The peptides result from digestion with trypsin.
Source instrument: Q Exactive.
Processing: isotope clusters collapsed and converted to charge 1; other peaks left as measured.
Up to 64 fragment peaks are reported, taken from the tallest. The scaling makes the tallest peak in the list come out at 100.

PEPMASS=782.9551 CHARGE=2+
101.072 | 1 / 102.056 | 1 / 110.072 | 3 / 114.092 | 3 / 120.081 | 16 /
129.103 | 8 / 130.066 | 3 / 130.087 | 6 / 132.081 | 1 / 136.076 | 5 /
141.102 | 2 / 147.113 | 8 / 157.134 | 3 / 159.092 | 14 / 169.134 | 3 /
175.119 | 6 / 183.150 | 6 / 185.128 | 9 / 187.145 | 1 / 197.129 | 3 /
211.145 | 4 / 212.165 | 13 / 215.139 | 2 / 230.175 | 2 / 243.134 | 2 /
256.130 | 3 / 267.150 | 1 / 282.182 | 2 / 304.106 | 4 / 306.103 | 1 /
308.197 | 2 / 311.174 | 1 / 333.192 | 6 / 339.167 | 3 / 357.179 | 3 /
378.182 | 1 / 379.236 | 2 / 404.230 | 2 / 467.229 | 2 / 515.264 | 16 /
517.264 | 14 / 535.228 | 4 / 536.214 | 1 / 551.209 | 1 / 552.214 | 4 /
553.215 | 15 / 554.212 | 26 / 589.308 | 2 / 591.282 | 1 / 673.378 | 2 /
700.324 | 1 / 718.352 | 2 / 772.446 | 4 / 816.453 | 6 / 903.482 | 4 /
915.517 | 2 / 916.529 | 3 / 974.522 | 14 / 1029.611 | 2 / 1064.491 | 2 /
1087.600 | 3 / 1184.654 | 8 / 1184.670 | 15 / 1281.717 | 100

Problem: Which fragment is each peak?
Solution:
y(1) 175.119
y(5) 673.378
y(6) 772.446
y(7) 903.482
y(8) 974.522
y(9) 1087.600
y(10) 1184.654
y(11) 1281.717
b(2) 185.128
a(2) 157.134
VP-CO internal 169.134
PI-CO internal 183.150
VP internal 197.129
PI internal 211.145
PIA internal 282.182
PPI internal 308.197
PPIA internal 379.236
imm Q 101.072
imm W 159.092

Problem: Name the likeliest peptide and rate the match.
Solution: LAVPPIAMVQWALR [99%]

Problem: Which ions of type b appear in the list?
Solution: b2.

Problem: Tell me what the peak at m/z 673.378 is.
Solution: The identity of the m/z 673.378 peak is y(5): the last 5 residues (QWALR), charge 1+.